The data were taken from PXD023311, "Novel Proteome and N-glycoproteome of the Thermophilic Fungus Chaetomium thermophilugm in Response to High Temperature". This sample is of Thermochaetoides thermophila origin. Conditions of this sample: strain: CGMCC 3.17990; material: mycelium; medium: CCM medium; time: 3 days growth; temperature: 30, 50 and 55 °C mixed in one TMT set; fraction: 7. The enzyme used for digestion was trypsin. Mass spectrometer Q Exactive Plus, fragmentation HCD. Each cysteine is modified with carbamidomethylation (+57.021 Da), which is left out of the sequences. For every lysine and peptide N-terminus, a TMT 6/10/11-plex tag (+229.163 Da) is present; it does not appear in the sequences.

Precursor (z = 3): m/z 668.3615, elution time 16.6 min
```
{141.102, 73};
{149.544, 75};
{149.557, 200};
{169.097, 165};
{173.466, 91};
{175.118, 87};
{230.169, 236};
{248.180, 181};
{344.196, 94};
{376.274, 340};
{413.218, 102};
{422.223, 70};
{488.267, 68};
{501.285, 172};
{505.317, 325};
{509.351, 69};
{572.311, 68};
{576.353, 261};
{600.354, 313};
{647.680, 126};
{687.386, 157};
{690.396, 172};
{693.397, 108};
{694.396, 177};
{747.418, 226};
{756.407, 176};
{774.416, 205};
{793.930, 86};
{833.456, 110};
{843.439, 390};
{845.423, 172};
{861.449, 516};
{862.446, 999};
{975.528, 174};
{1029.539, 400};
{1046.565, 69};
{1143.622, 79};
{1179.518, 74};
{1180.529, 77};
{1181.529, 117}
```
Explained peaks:
861.45	b_7
1029.54	b_9
843.44	b_7-18
376.27	y_1
505.32	y_2
600.35	b_4
576.35	y_3
230.17	intact tag
747.42	y_5
774.42	b_6
756.41	b_6-18
690.40	y_4
501.29	b_3
169.10	internal PA
687.39	b_5
833.46	a_7
141.10	internal PA-28
Top candidate: DVGVSSSPALNGNAEK
Confidence: 98%
Modified residues: only the fixed ones
Theoretical neutral mass: 2002.0737 Da
Precursor mass error: -5.5 ppm
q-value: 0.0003
Protein: UDP-galactose transporter homolog 1 (CTHT_0025500, G0S5Z8)
Position in protein: 30-45
Taxon: Chaetomium thermophilum
Precursor neutral mass: 2002.063 Da